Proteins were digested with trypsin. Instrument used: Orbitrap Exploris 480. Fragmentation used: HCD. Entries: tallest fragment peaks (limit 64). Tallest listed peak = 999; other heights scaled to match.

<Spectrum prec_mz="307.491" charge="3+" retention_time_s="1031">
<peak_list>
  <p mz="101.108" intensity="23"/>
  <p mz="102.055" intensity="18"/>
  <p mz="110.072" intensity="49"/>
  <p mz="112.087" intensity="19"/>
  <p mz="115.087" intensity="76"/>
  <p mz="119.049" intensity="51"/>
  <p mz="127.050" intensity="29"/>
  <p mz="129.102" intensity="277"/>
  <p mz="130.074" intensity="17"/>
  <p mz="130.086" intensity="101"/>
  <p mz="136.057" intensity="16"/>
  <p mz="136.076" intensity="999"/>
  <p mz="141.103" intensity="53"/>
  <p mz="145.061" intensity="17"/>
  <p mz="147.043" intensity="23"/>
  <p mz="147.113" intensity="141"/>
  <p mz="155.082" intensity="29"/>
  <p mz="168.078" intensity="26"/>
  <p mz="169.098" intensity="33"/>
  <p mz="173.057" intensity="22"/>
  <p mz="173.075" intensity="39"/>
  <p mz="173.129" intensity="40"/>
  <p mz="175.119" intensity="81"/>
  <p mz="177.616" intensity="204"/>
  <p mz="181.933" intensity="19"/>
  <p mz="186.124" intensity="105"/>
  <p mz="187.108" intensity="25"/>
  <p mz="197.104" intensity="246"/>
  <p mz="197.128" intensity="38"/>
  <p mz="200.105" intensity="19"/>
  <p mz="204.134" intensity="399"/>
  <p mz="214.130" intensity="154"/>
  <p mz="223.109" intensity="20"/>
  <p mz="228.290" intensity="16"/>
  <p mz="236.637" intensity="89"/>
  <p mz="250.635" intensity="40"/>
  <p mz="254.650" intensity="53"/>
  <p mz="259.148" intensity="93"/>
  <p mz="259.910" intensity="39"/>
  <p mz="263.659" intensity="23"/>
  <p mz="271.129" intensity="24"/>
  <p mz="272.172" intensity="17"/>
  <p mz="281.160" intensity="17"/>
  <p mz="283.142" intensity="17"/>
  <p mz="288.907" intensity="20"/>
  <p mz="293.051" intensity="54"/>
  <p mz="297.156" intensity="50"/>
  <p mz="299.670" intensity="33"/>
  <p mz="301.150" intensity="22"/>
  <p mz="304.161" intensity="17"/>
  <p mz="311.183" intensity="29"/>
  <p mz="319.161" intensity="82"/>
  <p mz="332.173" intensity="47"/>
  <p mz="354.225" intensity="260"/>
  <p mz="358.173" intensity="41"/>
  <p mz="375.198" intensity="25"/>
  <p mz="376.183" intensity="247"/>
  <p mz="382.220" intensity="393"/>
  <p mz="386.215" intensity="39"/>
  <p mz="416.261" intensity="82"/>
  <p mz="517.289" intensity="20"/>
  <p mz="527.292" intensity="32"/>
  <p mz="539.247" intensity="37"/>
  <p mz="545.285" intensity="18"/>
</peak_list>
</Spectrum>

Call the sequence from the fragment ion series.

At charge 3+, a precursor m/z of 307.491 gives a neutral mass of 919.451 Da.

y ladder from the C-terminus, baseline water + proton = 19.018:
y1 147.113: +128.095 = K
y2 204.134: +57.021 = G
y3 319.161: +115.027 = D
y4 376.183: +57.022 = G
y5 539.247: +163.064 = Y
From the end of the y ladder to the whole peptide (MH+): 381.21 = a gap, not read here

The b ions, taken from the N-terminus, build up from a proton (1.007):
b2 214.130: +213.123 = a gap that fits G + R, or N + V (order open)
b3 311.183: +97.053 = P
b4 382.220: +71.037 = A
b5 545.285: +163.065 = Y

Reading, N- to C-terminus: {213.123}PAYGDGK (unresolved stretches are given as masses).

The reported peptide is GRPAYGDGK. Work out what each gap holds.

213.123: GR, 213.123 by calculation
Peptide mass: 919.451 Da (calculated).

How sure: 99%
Assignments: 147.113 (y1); 204.134 (y2); 319.161 (y3); 376.183 (y4); 539.247 (y5); 214.130 (b2); 311.183 (b3); 382.220 (b4); 545.285 (b5); 129.102 (y1-H2O); 130.086 (y1-NH3); 186.124 (y2-H2O); 187.108 (y2-NH3); 301.150 (y3-H2O); 358.173 (y4-H2O); 197.104 (b2-NH3); 354.225 (a4); 517.289 (a5); 141.103 (int PA-CO); 145.061 (int GD-CO); 169.098 (int PA); 173.057 (int GD); 101.108 (imm(K)); 112.087 (imm(R-NH3)); 136.076 (imm(Y))